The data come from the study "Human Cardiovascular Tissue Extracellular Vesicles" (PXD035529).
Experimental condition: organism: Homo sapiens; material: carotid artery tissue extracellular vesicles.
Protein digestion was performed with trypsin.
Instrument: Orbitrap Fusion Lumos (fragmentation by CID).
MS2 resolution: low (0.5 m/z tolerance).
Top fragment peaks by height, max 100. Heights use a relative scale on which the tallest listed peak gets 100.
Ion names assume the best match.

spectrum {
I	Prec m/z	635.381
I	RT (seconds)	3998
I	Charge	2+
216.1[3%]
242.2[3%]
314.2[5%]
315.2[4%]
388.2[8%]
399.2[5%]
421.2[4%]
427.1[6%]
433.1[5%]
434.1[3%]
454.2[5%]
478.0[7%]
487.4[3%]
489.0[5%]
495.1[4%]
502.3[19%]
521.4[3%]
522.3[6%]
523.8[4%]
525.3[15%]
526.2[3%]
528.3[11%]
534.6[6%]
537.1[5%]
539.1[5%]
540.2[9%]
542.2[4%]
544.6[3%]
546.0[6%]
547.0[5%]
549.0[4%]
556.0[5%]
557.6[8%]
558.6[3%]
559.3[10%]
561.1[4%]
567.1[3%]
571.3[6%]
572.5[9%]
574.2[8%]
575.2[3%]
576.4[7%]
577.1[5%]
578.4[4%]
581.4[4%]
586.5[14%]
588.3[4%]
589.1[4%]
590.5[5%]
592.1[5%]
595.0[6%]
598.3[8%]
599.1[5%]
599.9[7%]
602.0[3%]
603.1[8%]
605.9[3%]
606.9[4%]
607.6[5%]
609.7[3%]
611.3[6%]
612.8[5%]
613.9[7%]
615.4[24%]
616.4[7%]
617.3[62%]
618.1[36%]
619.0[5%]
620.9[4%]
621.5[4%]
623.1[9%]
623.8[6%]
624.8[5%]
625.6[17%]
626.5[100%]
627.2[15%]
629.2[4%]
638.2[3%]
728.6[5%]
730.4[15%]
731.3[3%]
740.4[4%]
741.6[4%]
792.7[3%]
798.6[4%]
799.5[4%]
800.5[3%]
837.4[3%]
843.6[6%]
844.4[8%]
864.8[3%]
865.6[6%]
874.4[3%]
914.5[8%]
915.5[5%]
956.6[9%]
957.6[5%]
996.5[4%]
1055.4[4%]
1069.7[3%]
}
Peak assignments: no assignments
Call: unassigned